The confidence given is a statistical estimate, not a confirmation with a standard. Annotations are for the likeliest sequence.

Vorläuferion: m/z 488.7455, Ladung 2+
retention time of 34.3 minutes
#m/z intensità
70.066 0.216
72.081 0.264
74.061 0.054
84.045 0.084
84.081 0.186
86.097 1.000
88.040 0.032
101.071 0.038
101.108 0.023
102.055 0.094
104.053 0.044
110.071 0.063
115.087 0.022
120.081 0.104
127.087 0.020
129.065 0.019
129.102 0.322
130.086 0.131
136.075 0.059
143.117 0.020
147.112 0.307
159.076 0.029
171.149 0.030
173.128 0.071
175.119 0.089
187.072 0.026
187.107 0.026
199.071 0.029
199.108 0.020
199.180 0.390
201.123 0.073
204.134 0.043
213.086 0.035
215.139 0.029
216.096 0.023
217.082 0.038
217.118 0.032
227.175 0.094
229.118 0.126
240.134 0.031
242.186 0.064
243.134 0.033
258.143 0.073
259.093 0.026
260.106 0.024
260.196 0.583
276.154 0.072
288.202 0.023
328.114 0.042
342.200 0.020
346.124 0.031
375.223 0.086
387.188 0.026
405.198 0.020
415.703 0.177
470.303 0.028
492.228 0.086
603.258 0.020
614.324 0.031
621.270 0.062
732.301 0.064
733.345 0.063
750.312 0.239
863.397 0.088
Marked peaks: 147.112 [y1 +K]; 276.154 [y2 +E]; 405.198 [y3 +E]; 492.228 [y4 +S]; 621.270 [y5 +E]; 750.312 [y6 +E]; 863.397 [y7 +L]; 227.175 [b2 +LL]; 129.102 [y1-H2O]; 130.086 [y1-NH3]; 258.143 [y2-H2O]; 387.188 [y3-H2O]; 603.258 [y5-H2O]; 732.301 [y6-H2O]; 199.180 [a2]; 199.071 [ES-H2O internal]; 215.139 [LE-CO internal]; 217.082 [ES internal]; 243.134 [LE internal]; 259.093 [EE internal]; 328.114 [EES-H2O internal]; 346.124 [EES internal]; 84.045 [E-H2O immonium]; 84.081 [K-NH3 immonium]; 86.097 [L/I immonium]; 101.108 [K immonium]; 102.055 [E immonium]
Likeliest peptide: LLEESEEK
Match confidence: 99%
Modifications: none
Molecular formula: C41H69N9O18
Precursor error: +0.4 ppm
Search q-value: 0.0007
Source protein: MCG1034862 (Pigbos1, A0A5F8MPY0)
Organism: Mus musculus
Measured neutral mass: 975.476 Da
Order taken from the database: none

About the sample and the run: Organism(s): Mus musculus. Conditions of this sample: genotype: wild type. Digestion protease: trypsin. For these measurements the instrument was Q Exactive Plus and fragmentation was done by HCD.